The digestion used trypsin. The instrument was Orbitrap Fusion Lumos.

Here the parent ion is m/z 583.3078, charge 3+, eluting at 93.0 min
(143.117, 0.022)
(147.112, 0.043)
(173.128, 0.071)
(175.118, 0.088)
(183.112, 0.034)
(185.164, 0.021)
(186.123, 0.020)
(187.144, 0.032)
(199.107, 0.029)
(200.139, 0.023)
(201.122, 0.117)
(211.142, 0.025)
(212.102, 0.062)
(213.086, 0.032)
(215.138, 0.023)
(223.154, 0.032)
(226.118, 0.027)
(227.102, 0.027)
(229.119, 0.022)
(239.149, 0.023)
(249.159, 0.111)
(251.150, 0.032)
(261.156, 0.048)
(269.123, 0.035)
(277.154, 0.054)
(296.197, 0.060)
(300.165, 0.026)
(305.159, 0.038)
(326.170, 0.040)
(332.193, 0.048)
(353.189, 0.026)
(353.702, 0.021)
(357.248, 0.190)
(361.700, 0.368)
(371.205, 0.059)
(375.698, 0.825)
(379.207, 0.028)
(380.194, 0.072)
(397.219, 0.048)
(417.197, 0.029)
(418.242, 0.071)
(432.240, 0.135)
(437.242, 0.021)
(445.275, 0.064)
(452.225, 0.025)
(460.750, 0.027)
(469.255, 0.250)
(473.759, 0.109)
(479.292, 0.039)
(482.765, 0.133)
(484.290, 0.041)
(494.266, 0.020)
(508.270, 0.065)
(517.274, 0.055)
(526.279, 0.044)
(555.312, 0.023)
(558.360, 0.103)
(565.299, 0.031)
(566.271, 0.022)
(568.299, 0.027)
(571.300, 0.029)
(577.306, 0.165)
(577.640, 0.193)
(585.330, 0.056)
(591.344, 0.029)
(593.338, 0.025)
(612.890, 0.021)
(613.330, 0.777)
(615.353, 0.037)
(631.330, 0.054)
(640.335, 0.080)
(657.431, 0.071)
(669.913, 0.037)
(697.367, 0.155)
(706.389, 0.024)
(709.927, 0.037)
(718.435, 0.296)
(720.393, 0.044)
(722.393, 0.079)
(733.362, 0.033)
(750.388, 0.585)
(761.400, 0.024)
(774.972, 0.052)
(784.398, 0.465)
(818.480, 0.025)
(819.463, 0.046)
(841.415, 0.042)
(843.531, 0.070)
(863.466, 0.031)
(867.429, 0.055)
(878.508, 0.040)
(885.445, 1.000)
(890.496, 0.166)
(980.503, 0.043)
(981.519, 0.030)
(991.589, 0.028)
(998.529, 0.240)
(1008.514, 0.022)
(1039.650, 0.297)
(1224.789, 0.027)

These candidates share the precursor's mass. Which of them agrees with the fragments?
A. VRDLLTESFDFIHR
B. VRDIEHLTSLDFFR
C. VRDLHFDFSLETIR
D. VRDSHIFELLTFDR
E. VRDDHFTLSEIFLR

Final answer: B, VRDIEHLTSLDFFR. b and y ions matched in the spectrum: 3 for A, 17 for B, 4 for C, 3 for D and 2 for E.

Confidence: 99%
Matched peaks: 175.118 is y1 +R, 469.255 is y3 +FF, 697.367 is y5 +LD, 784.398 is y6 +S, 885.445 is y7 +T, 998.529 is y8 +L, 568.299 is y9++ +H, 371.205 is b3 +VRD, 484.290 is b4 +I, 613.330 is b5 +E, 750.388 is b6 +H, 375.698 is b6++, 863.466 is b7 +L, 432.240 is b7++, 482.765 is b8++ +T, 526.279 is b9++ +S, 640.335 is b11++ +LD, 305.159 is y2-NH3, 452.225 is y3-NH3, 566.271 is y4-H2O, 867.429 is y7-H2O, 239.149 is b2-NH3, 353.189 is b3-H2O, 733.362 is b6-NH3, 473.759 is b8-H2O++, 517.274 is b9-H2O++, 631.330 is b11-H2O++, 722.393 is a6, 577.306 is prec-H2O+++, 173.128 is internal-SL-CO, 183.112 is internal-SL-H2O, 187.144 is internal-LT-CO, 201.122 is internal-SL, 215.138 is internal-LT, 223.154 is internal-HL-CO, 229.119 is internal-DI, 251.150 is internal-HL, 380.194 is internal-IEH, 417.197 is internal-TSLD, 577.640 is prec-H2O+++ isotope